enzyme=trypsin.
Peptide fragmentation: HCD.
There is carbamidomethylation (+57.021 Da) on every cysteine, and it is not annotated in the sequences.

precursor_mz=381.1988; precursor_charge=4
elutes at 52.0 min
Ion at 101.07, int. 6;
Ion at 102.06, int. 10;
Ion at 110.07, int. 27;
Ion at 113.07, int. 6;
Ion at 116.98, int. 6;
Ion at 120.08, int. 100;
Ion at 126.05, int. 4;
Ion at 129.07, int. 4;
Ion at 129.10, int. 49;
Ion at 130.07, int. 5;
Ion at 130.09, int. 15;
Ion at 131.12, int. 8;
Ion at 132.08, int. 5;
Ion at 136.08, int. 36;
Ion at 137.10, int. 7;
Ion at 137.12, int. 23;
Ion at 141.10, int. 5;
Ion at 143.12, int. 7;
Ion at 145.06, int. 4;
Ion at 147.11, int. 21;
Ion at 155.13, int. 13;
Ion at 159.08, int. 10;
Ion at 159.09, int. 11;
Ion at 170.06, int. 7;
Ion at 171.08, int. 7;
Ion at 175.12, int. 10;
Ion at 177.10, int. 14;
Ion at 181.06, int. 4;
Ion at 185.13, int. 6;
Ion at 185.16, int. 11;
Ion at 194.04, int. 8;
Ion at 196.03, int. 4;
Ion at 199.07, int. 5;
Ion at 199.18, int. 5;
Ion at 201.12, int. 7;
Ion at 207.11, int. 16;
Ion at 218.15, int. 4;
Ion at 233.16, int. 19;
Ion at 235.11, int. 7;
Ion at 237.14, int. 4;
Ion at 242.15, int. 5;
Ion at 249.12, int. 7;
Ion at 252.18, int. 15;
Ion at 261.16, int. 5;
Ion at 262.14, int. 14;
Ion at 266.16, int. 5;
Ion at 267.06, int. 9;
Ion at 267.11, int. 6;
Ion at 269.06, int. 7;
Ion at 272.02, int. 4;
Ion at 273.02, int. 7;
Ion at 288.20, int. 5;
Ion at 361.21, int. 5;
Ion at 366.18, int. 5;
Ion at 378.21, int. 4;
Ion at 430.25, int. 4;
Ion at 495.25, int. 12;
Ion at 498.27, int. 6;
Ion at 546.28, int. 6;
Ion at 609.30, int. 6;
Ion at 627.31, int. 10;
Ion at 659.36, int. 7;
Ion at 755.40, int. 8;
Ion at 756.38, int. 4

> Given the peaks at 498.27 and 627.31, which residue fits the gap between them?
That is a gap of 129.04, so it matches glutamate (E) (residue mass 129.04).

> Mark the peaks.
y1 +K 147.11, y2 +D 262.14, y3 +V 361.21, y4 +H 498.27, y5 +E 627.31, y6 +K 755.40, y6^2 378.21, y8^2 +SF 495.25, b2 +IQ 242.15, y1-H2O 129.10, y1-NH3 130.09, y5-H2O 609.30, internal EHV 366.18, immonium Q 101.07, immonium E 102.06, immonium H 110.07, immonium F 120.08

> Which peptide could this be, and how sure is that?
IQSGFSFKEHVDK
Match confidence: 99%